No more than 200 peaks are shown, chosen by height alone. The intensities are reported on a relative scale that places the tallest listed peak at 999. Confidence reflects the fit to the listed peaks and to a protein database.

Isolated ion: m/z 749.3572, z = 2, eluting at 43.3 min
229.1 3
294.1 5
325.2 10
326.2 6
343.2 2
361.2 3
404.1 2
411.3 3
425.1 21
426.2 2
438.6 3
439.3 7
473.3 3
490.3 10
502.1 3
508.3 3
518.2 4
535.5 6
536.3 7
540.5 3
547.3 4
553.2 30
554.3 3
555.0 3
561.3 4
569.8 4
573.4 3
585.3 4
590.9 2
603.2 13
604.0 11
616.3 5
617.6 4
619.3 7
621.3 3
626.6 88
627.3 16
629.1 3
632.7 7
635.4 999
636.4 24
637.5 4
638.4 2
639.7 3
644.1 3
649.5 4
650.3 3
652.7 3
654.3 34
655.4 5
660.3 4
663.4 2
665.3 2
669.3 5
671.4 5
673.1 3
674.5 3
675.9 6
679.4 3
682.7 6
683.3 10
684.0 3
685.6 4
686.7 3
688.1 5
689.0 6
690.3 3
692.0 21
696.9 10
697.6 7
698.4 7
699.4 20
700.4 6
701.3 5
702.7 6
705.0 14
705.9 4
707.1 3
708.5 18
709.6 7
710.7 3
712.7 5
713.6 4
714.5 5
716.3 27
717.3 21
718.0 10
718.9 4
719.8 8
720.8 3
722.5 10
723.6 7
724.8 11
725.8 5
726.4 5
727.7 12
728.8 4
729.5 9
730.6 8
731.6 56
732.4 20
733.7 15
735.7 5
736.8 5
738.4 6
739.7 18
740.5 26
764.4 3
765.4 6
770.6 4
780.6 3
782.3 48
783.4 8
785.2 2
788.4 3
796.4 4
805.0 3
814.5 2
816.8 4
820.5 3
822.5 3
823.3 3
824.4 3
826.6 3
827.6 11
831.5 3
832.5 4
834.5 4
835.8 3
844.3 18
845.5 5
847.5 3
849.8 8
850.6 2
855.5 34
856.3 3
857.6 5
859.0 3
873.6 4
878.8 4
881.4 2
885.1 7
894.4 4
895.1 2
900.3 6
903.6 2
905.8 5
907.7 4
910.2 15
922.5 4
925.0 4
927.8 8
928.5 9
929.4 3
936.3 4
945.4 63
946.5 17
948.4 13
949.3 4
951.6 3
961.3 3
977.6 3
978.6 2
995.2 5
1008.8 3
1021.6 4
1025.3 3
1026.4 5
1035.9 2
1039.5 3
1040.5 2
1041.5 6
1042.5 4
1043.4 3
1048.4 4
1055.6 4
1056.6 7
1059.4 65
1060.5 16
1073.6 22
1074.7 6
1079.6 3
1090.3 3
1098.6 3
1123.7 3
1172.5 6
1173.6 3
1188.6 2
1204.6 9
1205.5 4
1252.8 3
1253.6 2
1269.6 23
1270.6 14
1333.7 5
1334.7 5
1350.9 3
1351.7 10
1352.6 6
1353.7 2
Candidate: DLPLNYQTQMM(ox)K [50%] or DLPLNYQTQM(ox)MK [45%]
Same sequence; the site is what is uncertain.
Ion assignments, assuming the first: 425.1 y3, 426.2 y3 iso1, 626.6 y10-H2O(2+), 635.4 y10(2+), 654.3 y5, 655.4 y5 iso1, 692.0 y11(2+), 716.3 b6, 740.5 precursor-H2O(2+), 782.3 y6, 783.4 y6 iso1, 1059.4 y8, 1060.5 y8 iso1, 1073.6 b9, 1074.7 b9 iso1, 1269.6 y10, 1270.6 y10 iso1

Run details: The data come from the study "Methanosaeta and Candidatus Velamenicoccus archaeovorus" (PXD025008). Experimental condition: run type: fraction series; organism: Methanosaeta and Candidatus Velamenicoccus archaeovorus (enrichment culture); material: cells; medium: methanogenic medium with limonene as carbon source; fraction: gel slice 02. Digestion of the proteins employed trypsin. Acquisition: CID on LTQ Orbitrap Velos. The fragment scans are low resolution (about ±0.5 m/z).